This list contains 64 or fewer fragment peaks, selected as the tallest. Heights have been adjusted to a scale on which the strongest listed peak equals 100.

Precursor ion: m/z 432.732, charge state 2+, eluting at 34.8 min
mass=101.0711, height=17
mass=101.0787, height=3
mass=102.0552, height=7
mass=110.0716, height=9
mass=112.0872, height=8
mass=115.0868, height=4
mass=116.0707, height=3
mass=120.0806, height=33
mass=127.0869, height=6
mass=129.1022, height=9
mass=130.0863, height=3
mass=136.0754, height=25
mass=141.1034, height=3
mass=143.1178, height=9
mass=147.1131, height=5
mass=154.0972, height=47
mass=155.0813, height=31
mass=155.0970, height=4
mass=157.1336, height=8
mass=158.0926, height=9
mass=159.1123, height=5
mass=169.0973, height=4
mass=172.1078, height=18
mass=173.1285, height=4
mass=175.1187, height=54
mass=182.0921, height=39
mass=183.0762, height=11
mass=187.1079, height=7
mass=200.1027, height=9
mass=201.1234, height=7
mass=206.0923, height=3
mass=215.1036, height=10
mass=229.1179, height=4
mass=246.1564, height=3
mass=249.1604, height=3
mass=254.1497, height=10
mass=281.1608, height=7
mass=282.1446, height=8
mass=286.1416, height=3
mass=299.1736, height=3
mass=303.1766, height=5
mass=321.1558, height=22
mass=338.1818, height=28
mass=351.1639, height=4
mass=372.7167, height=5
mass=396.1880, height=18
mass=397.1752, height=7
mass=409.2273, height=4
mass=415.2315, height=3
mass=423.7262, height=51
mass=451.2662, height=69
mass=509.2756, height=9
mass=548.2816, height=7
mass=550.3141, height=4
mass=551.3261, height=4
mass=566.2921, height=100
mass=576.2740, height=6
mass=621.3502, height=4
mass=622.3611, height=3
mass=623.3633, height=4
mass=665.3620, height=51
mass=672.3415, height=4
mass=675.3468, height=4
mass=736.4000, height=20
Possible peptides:
#1 QAVDLYR (99%)
Modified residues: none
Formula: C38H61N11O12
Theoretical neutral mass: 863.4501 Da
Backbone bonds with an ion: 6 of 6
Source protein: Luciferase-like monooxygenase (Rmet_5936, Q1LAN1)
Protein positions: 202-208
Neutral mass: 863.449 Da
Residues whose order the peaks leave open: none
Fragment assignments: 175.12 [y1]; 338.18 [y2]; 451.27 [y3]; 566.29 [y4]; 665.36 [y5]; 736.40 [y6]; 200.10 [b2]; 299.17 [b3]; 158.09 [y1-NH3]; 321.16 [y2-NH3]; 548.28 [y4-H2O]; 182.09 [b2-H2O]; 183.08 [b2-NH3]; 281.16 [b3-H2O]; 282.14 [b3-NH3]; 396.19 [b4-H2O]; 397.18 [b4-NH3]; 509.28 [b5-H2O]; 672.34 [b6-H2O]; 101.07 [a1]; 172.11 [a2]; 423.73 [precursor-H2O++]; 187.11 [int(VD-CO)]; 201.12 [int(DL-CO)]; 215.10 [int(VD)]; 229.12 [int(DL)]; 286.14 [int(AVD)]; 112.09 [Imm-R-NH3]; 136.08 [Imm-Y]

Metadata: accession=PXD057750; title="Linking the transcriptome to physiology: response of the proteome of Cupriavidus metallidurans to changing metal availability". The sample material stems from Cupriavidus metallidurans CH34. Conditions of this sample: medium: Tris-buffered mineral salt medium with sodium gluconate. Protease used: trypsin. MS/MS on Orbitrap Exploris 480, fragmentation by HCD.